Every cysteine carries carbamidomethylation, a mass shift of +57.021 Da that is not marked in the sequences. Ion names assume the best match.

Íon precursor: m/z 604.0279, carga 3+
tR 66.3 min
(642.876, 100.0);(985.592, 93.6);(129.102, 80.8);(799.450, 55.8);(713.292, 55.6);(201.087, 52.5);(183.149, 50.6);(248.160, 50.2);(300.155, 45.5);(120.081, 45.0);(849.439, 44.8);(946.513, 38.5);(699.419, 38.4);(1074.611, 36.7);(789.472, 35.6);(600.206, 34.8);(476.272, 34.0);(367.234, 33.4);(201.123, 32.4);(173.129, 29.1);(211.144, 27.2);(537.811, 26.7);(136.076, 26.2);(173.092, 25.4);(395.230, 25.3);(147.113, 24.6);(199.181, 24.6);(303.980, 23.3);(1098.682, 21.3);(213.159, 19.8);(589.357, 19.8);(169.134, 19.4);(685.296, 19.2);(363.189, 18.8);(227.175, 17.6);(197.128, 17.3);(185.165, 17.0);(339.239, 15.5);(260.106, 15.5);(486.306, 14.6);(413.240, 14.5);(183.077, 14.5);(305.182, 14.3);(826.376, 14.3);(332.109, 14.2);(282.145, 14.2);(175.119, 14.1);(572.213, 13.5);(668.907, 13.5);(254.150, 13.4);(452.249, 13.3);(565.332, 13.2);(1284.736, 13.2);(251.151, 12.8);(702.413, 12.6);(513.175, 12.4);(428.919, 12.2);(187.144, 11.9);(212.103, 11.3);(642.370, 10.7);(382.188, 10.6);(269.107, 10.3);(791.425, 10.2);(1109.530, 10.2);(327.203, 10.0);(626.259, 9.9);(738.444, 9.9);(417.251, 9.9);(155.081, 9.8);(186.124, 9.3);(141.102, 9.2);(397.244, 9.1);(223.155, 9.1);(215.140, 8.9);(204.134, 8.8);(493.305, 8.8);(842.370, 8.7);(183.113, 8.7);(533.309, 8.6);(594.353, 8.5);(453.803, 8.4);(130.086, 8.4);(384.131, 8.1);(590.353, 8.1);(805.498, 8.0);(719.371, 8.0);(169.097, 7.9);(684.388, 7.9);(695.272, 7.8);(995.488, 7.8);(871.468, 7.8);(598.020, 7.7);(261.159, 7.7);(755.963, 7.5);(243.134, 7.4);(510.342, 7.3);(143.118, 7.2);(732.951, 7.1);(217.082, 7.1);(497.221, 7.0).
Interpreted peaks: 147.113 (y1+), 204.134 (y2+), 305.182 (y3+), 452.249 (y4+), 565.332 (y5+), 799.450 (y7+), 946.513 (y8+), 1074.611 (y9+), 537.811 (y9++), 594.353 (y10++), 1284.736 (y11+), 642.876 (y11++), 699.419 (y12++), 755.963 (y13++), 805.498 (y14++), 201.087 (b2+), 300.155 (b3+), 413.240 (b4+), 129.102 (y1-H2O+), 130.086 (y1-NH3+), 186.124 (y2-H2O+), 684.388 (y6-H2O+), 183.077 (b2-H2O+), 282.145 (b3-H2O+), 395.230 (b4-H2O+), 173.092 (a2+), 598.020 (prec-H2O+++), 339.239 (int. PIK), 382.188 (int. FPH), 486.306 (int. PIKF), 120.081 (Imm-F)
Putative peptide: EAVILPIKFPHLFTGK, 99%
Mods: none
Chemical formula: C89H140N20O20
Calculated monoisotopic mass: 1809.0553 Da
Error: +3.6 ppm
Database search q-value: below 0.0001
Neutral mass: 1809.062 Da
Order taken from the database: E1-A2, P10-H11

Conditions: The sample was taken from Homo sapiens. Sample conditions: strain: RD cell line; EV-A71 strain H; material: cells; medium: DMEM with 2% FBS; treatment: EV-A71 infection + Pien Tze Huang; dose: 20 µg/mL Pien Tze Huang; MOI 0.01; time: 24 h. enzyme=trypsin. Precursors were fragmented using HCD; instrument: Q Exactive HF.